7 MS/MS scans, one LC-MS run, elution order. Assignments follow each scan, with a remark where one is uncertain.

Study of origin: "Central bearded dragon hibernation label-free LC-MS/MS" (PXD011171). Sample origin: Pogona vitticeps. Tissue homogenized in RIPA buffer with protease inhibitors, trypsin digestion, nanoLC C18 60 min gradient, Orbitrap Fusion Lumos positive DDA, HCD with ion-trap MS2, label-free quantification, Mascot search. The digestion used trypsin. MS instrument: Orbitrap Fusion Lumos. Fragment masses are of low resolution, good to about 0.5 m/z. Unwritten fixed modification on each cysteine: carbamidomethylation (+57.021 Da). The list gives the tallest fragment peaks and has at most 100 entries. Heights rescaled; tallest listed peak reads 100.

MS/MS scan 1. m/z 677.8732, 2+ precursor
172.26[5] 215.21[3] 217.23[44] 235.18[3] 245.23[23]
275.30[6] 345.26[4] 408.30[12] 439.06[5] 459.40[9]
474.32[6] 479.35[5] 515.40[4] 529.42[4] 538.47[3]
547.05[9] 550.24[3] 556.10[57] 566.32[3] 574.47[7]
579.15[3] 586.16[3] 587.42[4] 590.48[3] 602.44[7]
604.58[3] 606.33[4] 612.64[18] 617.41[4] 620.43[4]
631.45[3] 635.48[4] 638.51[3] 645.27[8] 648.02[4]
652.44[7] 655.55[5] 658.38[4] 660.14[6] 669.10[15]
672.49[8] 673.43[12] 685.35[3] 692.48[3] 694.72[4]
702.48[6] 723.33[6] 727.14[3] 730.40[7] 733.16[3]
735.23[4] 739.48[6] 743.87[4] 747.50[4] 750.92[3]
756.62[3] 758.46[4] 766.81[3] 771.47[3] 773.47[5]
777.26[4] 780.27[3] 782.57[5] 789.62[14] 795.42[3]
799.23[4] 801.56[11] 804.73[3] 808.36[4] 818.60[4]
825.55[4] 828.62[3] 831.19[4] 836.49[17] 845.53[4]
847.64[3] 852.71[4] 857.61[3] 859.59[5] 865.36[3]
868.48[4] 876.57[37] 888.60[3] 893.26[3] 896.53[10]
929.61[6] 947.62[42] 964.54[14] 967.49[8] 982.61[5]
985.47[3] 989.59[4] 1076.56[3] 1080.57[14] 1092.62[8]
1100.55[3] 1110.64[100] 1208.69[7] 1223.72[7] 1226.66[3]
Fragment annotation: 275.30 [y2], 459.40 [y4], 574.47 [y5], 702.48 [y6], 789.62 [y7], 876.57 [y8], 947.62 [y9], 1110.64 [y10], 556.10 [y10++], 1223.72 [y11], 612.64 [y11++], 245.23 [b2], 408.30 [b3], 479.35 [b4], 566.32 [b5], 896.53 [b8], 967.49 [b9], 1080.57 [b10], 1208.69 [b11], 859.59 [y8-NH3], 929.61 [y9-H2O], 1092.62 [y10-H2O], 547.05 [y10-H2O++], 217.23 [a2], 669.10 [p-H2O++]
Interpretation: MIYASSKDALKK
Assignment confidence: uncertain
Other possibilities: MIYASSKDAIKK (uncertain)

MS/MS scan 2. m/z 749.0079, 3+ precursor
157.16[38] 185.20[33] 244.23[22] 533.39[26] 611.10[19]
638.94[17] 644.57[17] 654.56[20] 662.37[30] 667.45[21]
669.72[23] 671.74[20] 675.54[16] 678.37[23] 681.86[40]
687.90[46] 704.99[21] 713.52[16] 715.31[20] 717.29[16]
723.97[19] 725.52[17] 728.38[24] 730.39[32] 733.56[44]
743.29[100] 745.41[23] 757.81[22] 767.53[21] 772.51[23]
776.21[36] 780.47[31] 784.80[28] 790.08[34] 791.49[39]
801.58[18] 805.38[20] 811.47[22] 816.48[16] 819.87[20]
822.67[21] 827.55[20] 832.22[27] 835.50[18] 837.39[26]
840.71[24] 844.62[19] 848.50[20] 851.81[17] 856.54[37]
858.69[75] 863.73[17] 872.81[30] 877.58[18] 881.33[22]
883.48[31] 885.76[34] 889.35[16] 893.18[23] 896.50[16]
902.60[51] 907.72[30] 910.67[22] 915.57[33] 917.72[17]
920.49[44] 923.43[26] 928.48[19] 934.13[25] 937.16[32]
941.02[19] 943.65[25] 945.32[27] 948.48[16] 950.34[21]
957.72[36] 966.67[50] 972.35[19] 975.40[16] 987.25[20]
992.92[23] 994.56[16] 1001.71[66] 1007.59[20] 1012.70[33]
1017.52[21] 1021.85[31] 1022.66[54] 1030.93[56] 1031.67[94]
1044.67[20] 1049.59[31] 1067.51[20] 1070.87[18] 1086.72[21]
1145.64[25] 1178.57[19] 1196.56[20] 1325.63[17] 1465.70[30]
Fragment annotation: 533.39 [y4], 662.37 [y5], 791.49 [y6], 920.49 [y7], 1049.59 [y8], 1178.57 [y9], 704.99 [y11++], 1465.70 [y12], 733.56 [y12++], 790.08 [y13++], 858.69 [y14++], 966.67 [y16++], 1030.93 [y17++], 687.90 [y17+++], 185.20 [b2], 667.45 [b6], 780.47 [b7], 837.39 [b8], 1067.51 [b10], 1196.56 [b11], 1325.63 [b12], 157.16 [a2], 654.56 [y10++ or b12-H2O++], 743.29 [p-H2O+++]
Interpretation: ALEESHLGTEEEEEEERTK
Assignment confidence: secure

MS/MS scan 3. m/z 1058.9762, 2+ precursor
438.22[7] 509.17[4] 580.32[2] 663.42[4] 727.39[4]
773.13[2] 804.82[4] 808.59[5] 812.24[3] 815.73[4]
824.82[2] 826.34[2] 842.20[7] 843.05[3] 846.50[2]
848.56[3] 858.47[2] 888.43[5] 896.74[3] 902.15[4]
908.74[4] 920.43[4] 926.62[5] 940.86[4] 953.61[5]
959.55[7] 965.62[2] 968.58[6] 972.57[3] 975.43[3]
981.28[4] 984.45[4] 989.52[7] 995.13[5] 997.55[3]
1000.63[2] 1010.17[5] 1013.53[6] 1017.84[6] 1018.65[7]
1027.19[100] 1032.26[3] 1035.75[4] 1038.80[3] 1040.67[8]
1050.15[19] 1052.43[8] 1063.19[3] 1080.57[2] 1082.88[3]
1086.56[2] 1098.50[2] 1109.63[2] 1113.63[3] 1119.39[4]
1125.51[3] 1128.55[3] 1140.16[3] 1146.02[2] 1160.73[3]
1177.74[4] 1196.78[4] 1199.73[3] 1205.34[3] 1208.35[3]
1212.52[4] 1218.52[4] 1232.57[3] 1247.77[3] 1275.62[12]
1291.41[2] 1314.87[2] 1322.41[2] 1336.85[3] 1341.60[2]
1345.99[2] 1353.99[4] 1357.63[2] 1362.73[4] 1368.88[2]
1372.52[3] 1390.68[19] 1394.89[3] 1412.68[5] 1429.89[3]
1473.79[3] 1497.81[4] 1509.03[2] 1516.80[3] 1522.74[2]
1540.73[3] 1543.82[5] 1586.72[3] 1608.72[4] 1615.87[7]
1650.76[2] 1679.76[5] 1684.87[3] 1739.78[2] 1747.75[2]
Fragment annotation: 438.22 [y3], 509.17 [y4], 580.32 [y5], 727.39 [y6], 997.55 [b9], 1160.73 [b10], 1275.62 [b11], 1390.68 [b12], 1608.72 [b14], 1679.76 [b15], 1586.72 [y13-H2O], 1050.15 [p-H2O++]
Interpretation: AKLAEQAERYDDM[+15.9949]AACMK
Assignment confidence: secure

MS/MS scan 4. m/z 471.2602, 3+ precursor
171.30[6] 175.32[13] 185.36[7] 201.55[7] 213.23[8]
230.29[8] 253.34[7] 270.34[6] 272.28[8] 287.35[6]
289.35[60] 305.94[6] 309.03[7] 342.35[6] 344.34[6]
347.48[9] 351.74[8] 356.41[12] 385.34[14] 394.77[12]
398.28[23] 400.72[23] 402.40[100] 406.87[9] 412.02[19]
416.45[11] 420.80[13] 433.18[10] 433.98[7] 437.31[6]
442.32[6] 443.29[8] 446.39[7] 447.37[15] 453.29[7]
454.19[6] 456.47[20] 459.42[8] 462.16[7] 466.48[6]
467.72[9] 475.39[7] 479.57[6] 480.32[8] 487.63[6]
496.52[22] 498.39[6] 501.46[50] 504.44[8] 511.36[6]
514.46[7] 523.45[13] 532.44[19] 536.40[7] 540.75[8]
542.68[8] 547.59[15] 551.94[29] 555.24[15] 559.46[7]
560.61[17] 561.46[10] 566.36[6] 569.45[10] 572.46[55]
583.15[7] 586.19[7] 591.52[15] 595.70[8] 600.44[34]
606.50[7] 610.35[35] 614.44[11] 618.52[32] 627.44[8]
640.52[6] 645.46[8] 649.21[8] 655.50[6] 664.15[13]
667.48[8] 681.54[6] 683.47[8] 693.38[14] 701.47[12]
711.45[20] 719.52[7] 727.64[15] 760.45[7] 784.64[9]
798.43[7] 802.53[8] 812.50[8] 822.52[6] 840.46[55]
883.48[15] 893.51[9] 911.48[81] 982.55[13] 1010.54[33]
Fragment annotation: 289.35 [y3], 402.40 [y4], 501.46 [y5], 572.46 [y6], 701.47 [y7], 802.53 [y8], 459.42 [y9++], 270.34 [b2], 398.28 [b3], 610.35 [b5], 711.45 [b6], 356.41 [b6++], 840.46 [b7], 420.80 [b7++], 911.48 [b8], 456.47 [b8++], 1010.54 [b9], 693.38 [b6-H2O], 893.51 [b8-H2O], 447.37 [b8-H2O++], 683.47 [y7-H2O or a6]
Interpretation: LRQPDTEAVLGGR
Assignment confidence: secure

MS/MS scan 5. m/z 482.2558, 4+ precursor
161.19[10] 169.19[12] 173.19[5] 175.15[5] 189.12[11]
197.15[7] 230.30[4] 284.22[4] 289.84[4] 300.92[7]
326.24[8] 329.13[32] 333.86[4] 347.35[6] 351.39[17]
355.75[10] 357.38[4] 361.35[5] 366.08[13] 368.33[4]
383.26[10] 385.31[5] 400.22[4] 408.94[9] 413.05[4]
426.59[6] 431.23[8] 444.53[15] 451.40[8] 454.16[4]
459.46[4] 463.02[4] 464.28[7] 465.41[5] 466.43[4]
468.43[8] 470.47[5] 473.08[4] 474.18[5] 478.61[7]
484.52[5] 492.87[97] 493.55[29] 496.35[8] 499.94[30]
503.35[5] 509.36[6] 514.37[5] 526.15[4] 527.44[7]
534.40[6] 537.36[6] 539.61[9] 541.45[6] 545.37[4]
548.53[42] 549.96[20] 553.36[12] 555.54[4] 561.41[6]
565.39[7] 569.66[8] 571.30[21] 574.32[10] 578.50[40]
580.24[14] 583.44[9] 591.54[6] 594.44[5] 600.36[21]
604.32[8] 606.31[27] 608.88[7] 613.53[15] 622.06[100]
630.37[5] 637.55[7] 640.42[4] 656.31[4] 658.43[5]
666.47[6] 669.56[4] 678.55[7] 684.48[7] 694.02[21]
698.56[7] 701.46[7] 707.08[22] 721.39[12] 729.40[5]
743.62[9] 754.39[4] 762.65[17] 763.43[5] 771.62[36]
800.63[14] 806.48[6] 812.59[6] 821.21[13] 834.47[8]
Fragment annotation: 175.15 [y1], 459.46 [y3], 701.46 [y5], 351.39 [y5++], 444.53 [y7++], 492.87 [y8++], 549.96 [y9++], 578.50 [y10++], 622.06 [y11++], 707.08 [y13++], 771.62 [y14++], 821.21 [y15++], 580.24 [y16+++], 189.12 [b2], 385.31 [b4], 514.37 [b5], 571.30 [b6], 161.19 [a2]
Interpretation: TSPVEGLSGNPADLEKRR
Assignment confidence: secure

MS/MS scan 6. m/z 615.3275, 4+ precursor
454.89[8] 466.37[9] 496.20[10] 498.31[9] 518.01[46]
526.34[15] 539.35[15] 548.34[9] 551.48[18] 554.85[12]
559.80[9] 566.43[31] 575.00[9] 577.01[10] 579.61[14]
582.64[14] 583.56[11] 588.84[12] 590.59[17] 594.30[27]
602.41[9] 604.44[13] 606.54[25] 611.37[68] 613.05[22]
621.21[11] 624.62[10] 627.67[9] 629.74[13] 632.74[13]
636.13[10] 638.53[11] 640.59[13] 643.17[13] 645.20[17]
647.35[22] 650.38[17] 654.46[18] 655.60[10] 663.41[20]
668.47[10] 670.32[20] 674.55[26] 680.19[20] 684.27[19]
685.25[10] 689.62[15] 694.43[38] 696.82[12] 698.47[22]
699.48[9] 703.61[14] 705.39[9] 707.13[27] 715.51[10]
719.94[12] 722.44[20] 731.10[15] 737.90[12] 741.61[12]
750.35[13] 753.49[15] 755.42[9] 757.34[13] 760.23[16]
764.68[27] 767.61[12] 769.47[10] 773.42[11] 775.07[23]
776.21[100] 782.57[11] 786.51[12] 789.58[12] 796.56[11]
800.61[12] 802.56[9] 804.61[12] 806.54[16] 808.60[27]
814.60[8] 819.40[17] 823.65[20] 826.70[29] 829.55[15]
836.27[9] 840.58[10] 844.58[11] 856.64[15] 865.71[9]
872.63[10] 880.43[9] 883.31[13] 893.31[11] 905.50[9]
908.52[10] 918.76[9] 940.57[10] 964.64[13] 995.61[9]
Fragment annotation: 611.37 [y5], 698.47 [y6], 940.57 [y8], 776.21 [y13++], 518.01 [y13+++], 826.70 [y14++], 918.76 [y16++], 526.34 [b4], 694.43 [b6], 908.52 [b8], 699.48 [y6 M+1]
Interpretation: PHQYPALTPEQKKELSDIAHR
Assignment confidence: secure

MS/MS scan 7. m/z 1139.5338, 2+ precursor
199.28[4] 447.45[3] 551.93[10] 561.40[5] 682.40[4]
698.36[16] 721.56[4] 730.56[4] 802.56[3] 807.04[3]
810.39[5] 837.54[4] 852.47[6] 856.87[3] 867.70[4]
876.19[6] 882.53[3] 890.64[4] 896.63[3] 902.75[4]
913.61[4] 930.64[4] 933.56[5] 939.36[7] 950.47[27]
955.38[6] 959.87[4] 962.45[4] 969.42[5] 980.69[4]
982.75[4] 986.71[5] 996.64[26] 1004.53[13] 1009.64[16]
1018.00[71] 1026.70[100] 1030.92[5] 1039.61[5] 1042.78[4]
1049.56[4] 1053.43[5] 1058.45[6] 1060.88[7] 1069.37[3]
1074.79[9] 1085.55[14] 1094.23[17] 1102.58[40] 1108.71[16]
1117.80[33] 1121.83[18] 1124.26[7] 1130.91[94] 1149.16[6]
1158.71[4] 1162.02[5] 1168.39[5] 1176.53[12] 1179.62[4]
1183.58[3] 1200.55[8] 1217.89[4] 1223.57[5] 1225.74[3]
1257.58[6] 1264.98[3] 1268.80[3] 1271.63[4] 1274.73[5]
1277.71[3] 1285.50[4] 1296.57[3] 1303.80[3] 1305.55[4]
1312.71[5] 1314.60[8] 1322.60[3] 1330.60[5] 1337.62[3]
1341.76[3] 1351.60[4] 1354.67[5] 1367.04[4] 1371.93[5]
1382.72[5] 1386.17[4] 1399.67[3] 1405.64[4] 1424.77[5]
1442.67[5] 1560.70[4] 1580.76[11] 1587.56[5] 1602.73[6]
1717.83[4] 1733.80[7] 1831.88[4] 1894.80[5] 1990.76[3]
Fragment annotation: 561.40 [y6], 698.36 [y7], 955.38 [y9], 1102.58 [y10], 551.93 [y10++], 1274.73 [y12], 730.56 [y14++], 810.39 [y15++], 1026.70 [y19++], 1004.53 [b9], 1176.53 [b11], 1424.77 [b13], 1580.76 [b14], 1717.83 [b15], 1831.88 [b16], 1085.55 [y10-NH3], 1200.55 [y11-NH3], 1257.58 [y12-NH3], 1314.60 [y13-NH3], 1442.67 [y14-NH3], 1602.73 [y15-NH3], 1733.80 [y16-NH3], 1305.55 [b12-H2O], 199.28 [a2], 1130.91 [p-H2O++]
Interpretation: IIPGFMCQGGDFTRHNGTGGR
Assignment confidence: secure